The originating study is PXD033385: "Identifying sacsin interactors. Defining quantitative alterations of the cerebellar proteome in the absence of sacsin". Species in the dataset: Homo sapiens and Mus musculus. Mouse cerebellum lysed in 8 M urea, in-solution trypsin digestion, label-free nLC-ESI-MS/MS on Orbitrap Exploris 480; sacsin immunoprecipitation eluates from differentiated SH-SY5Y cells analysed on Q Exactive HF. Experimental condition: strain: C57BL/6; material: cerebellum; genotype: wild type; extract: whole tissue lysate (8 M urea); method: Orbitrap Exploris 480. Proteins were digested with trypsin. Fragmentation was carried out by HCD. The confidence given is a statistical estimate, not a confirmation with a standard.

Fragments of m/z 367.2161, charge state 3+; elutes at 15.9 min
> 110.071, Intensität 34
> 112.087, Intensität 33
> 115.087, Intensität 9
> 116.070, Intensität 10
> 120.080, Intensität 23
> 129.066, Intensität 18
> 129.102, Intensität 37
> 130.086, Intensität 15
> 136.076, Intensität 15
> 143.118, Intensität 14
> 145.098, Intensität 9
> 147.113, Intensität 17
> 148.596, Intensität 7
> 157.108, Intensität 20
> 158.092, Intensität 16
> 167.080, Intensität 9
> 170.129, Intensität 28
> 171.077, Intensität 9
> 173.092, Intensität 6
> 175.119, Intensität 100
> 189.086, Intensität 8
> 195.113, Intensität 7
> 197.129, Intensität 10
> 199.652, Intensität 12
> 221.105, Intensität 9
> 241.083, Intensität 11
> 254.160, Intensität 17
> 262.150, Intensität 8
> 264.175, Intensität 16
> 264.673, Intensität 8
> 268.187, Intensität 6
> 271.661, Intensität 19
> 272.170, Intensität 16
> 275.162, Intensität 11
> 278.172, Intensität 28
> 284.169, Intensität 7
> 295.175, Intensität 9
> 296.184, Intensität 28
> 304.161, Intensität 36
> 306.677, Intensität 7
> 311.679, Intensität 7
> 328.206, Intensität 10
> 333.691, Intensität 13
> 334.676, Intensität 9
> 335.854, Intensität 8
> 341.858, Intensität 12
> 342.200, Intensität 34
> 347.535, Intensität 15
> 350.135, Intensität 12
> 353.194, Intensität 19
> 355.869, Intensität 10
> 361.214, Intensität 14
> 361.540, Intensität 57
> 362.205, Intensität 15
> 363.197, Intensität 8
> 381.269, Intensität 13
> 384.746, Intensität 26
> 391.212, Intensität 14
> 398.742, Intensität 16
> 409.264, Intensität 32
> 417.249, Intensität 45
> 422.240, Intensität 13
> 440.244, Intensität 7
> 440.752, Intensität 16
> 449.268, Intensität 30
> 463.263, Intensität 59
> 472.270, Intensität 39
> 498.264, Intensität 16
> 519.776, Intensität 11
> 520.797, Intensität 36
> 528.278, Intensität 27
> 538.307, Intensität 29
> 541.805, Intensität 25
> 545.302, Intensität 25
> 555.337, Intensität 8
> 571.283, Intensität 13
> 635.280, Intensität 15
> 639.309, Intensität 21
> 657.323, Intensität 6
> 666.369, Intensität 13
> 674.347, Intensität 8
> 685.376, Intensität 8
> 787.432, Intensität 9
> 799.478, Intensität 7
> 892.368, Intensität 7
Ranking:
1. RRLEQLER | secure
Modifications: none | Elemental formula: C45H82N18O14 | Bond coverage: 7 of 7 | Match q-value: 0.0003 | Source protein: Coiled-coil domain-containing protein 124 (Ccdc124, Q9D8X2) | Residues: 59-66 | Organism: Mus musculus
Peak identities: 175.119 -> y1; 463.263 -> b7^2; 361.540 -> precursor-17^3; 417.249 -> y3; 472.270 -> y7^2; 304.161 -> y2; 342.200 -> b5^2; 112.087 -> R-17 immonium; 409.264 -> b3-17; 538.307 -> b4-17; 278.172 -> b4^2; 296.184 -> b2-17; 528.278 -> y4-17; 545.302 -> y4; 157.108 -> b2^2; 158.092 -> y1-17; 398.742 -> b6^2; 361.214 -> precursor-18^3; 666.369 -> b5-17; 333.691 -> b5-17^2; 787.432 -> y6; 674.347 -> y5; 555.337 -> b4; 148.596 -> b2-17^2; 657.323 -> y5-17